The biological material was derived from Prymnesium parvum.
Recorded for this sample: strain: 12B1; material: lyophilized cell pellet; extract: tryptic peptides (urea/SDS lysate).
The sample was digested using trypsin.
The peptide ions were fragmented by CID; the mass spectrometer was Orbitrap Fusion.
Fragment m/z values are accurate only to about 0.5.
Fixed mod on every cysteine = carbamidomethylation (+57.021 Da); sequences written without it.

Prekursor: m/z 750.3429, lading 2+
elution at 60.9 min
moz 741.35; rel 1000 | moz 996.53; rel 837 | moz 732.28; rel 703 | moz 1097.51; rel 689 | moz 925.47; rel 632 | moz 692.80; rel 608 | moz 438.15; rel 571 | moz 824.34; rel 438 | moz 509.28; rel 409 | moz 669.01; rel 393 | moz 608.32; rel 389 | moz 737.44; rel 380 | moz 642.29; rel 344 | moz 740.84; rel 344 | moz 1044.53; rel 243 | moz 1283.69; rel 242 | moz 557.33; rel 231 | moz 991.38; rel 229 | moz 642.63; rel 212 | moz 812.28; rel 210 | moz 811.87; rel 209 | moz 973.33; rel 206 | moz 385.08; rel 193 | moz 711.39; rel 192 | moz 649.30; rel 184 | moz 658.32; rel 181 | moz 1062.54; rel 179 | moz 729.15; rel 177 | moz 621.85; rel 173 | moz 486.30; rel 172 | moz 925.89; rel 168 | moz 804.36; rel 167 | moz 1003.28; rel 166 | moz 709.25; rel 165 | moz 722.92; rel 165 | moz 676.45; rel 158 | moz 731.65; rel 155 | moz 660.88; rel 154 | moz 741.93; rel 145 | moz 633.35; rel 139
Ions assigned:
- 438.15: y3 +CMK
- 509.28: y4 +A
- 608.32: y5 +V
- 737.44: y6 +E
- 824.34: y7 +S
- 925.47: y8 +T
- 996.53: y9 +A
- 1097.51: y10 +T
- 649.30: y12^2 +TV
- 676.45: b7
- 991.38: b10 +SEV
- 1062.54: b11 +A
- 385.08: b4-18
- 486.30: b5-18
- 557.33: b6-18
- 658.32: b7-18
- 1044.53: b11-18
- 741.35: parent-18^2
Hits: {"MATVTATSEVACMK": 0.99}
Molecular formula: C60H106N16O22S3 | Backbone bonds with an ion: 9 of 13 | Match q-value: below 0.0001 | Organism: Prymnesium parvum | Measured neutral mass: 1498.671 Da | Order taken from the database: M1-A2, T3-V4, C12-K14